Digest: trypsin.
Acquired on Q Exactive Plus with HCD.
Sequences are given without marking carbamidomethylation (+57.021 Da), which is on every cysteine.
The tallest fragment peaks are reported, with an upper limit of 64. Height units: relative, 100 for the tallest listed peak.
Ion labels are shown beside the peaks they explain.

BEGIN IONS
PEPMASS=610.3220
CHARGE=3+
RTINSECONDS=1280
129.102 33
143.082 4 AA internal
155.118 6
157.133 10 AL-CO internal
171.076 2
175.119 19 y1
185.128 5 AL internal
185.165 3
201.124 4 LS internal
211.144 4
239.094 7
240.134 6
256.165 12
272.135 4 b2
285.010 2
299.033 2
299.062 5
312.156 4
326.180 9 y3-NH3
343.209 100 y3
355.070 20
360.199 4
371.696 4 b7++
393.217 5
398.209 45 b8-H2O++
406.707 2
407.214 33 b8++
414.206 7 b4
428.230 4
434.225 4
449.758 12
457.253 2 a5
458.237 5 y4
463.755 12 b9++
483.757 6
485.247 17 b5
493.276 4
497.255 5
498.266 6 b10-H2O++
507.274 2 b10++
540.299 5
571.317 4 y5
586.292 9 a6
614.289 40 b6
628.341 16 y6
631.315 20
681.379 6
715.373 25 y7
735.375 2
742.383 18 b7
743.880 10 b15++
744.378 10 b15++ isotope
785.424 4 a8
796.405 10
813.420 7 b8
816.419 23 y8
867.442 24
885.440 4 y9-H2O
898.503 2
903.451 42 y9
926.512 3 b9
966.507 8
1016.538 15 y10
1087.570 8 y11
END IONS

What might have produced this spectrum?
RDAAAEKALSTSGLDPAR [high, 99%]

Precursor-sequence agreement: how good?
The deviation from the calculated m/z of 610.3219 is +0.2 ppm.